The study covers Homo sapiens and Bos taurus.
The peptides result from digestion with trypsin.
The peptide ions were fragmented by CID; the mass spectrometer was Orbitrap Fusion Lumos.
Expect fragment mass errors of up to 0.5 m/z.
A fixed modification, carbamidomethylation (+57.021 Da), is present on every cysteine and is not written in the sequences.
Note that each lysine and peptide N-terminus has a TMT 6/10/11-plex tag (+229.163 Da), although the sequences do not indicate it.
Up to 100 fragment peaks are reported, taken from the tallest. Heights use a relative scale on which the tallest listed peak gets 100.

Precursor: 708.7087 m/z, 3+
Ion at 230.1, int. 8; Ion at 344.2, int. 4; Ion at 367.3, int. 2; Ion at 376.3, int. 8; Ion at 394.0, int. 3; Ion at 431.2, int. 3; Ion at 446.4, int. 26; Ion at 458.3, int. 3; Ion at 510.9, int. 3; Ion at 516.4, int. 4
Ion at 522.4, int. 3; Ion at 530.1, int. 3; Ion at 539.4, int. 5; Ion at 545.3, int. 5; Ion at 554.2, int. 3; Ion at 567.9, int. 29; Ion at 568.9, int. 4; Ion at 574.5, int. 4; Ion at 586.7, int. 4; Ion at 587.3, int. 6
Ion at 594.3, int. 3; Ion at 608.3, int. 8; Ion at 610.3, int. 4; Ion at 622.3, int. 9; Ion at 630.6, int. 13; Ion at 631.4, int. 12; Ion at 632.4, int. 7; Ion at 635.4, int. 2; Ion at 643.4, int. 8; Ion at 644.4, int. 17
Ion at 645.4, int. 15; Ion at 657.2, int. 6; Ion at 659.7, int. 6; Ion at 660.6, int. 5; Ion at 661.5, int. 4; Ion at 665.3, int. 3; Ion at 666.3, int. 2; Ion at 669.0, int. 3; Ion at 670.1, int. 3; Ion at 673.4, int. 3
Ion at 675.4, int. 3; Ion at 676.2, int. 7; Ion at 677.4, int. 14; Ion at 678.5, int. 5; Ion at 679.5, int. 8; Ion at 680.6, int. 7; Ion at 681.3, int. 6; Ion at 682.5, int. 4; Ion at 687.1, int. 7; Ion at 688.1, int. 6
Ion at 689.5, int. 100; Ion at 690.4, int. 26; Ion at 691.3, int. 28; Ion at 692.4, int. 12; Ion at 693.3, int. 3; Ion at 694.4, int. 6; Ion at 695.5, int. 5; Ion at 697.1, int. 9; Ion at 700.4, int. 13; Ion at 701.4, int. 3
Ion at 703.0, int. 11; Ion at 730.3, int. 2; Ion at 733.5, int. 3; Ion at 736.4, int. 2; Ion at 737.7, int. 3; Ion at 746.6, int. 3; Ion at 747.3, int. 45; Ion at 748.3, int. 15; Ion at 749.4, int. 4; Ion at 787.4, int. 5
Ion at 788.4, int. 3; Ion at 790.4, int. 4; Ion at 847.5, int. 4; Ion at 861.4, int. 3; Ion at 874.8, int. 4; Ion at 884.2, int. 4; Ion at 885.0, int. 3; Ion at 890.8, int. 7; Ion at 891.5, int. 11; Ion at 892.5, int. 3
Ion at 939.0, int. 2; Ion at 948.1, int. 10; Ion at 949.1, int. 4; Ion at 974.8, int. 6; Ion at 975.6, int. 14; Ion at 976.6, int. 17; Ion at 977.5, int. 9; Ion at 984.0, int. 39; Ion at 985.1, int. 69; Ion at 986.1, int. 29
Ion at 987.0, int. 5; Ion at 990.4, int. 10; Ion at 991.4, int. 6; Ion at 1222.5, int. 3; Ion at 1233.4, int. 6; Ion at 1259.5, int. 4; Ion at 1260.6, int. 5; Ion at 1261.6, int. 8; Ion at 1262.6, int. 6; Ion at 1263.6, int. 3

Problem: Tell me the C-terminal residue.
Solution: Residue: lysine (K).

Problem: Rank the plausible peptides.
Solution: NSNSDGGEGGEGTKK - confident, 99%

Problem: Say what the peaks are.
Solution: 344.2 b1, 376.3 y1, 446.4 y4²⁺, 545.3 b3, 567.9 y7²⁺, 689.5 y10²⁺, 703.0 parent-H2O³⁺, 733.5 y2, 747.3 b5, 748.3 b5 iso1, 790.4 y12²⁺, 847.5 y13²⁺, 861.4 b7, 891.5 y4, 892.5 y4 iso1, 990.4 b8, 991.4 b8 iso1, 1233.4 b11

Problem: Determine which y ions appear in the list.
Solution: y1, y2, y4, y7, y10, y12 and y13.

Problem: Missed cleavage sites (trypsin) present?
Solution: Yes, 1; the enzyme did not cut after K14.

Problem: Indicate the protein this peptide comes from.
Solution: ADP-ribosylation factor GTPase-activating protein 1 (ARFGAP1, Q8N6T3, Homo sapiens), residues 375 to 389.